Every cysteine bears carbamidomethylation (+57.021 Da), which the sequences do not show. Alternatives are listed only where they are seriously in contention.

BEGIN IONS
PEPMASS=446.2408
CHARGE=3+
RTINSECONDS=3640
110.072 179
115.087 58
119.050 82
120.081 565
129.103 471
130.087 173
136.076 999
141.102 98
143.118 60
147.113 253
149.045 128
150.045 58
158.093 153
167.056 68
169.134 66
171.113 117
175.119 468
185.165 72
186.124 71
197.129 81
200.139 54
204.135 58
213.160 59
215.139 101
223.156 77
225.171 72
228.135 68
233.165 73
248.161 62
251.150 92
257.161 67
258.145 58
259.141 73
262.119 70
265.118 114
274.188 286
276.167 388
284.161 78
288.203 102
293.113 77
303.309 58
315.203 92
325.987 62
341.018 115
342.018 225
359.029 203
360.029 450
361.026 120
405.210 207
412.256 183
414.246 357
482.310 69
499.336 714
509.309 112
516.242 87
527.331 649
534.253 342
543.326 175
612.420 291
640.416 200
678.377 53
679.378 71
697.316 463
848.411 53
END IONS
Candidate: INQFYGAPTAVR
Confidence: probable
Close rivals: -
Theoretical neutral mass: 1335.6935 Da
Precursor error: +5.3 ppm
Matched intensity: 24%
Bond coverage: 4 of 11
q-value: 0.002
Protein match: Acetyl-coenzyme A synthetase 2-like, mitochondrial (Acss1, Q99NB1)
Protein positions: 374-385
Observed mass: 1335.701 Da
Order taken from the database: I1-N2, Q3-A7, P8-A10
Annotated peaks: y1 175.119, y2 274.188, y5 543.326, b2 228.135, y1-NH3 158.093, y2-NH3 257.161, a2 200.139, F immonium 120.081, Y immonium 136.076

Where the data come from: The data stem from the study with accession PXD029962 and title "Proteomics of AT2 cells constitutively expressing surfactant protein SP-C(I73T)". Source species: Mus musculus. Sample details: strain: C57BL/6J; material: isolated lung alveolar type 2 cells; genotype: Sftpc I73T knock-in (I73T/CreERT). Protein digestion was performed with trypsin. Note that the data were acquired on Q Exactive HF with HCD fragmentation.